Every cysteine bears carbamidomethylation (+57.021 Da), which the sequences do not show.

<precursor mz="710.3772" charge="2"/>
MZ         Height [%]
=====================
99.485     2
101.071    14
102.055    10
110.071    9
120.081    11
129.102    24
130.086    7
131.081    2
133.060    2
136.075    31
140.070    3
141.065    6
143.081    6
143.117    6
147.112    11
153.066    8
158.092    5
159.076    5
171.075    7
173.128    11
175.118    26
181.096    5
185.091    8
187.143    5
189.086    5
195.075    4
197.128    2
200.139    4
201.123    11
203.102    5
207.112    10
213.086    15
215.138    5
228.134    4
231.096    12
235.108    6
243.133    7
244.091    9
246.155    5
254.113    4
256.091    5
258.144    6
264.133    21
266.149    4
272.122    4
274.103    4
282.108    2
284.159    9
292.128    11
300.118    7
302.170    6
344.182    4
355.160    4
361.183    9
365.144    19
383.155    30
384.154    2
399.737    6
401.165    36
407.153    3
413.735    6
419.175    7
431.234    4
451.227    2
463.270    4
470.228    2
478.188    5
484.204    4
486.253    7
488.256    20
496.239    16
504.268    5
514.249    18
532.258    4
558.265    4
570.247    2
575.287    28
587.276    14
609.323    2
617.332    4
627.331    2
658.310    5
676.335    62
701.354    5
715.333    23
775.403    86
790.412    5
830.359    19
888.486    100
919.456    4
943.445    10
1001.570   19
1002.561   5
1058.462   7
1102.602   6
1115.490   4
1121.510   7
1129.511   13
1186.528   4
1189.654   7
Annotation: 175.12 is y1 +R, 246.16 is y2 +A, 431.23 is y4 +GQ, 488.26 is y5 +G, 575.29 is y6 +S, 676.34 is y7 +T, 775.40 is y8 +V, 888.49 is y9 +I, 1001.57 is y10 +I, 1189.65 is y12 +ST, 231.10 is b2 +ET, 419.18 is b4 +ST, 532.26 is b5 +I, 158.09 is y1-NH3, 558.27 is y6-NH3, 213.09 is b2-H2O, 300.12 is b3-H2O, 401.17 is b4-H2O, 514.25 is b5-H2O, 627.33 is b6-H2O, 102.06 is a1, 203.10 is a2, 504.27 is a5, 171.08 is internal TS-H2O, 173.13 is internal VT-CO, 187.14 is internal TI-CO, 189.09 is internal TS, 197.13 is internal TI-H2O, 201.12 is internal VT, 215.14 is internal TI, 284.16 is internal STI-H2O, 302.17 is internal STI, 101.07 is immonium Q
Best candidate: ETSTIIVTSGGQAR [high, 99%]
PTMs: none
Organism: Phaeodactylum tricornutum
Observed mass: 1418.740 Da

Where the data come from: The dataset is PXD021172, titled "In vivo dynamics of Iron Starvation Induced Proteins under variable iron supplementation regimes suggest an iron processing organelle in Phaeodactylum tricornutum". This one is from Phaeodactylum tricornutum. The study follows the in vivo localisation of fluorescently tagged iron starvation induced proteins in the diatom Phaeodactylum tricornutum under different iron sources and iron status. A global proteomic analysis compared iron-deficient cells with iron-deficient cells exposed to the siderophore-analogue gallium-desferrichrome (Ga(III)-DFCH) to identify cellular responses to siderophores. Digestion protease: trypsin. MS instrument: Q Exactive Plus.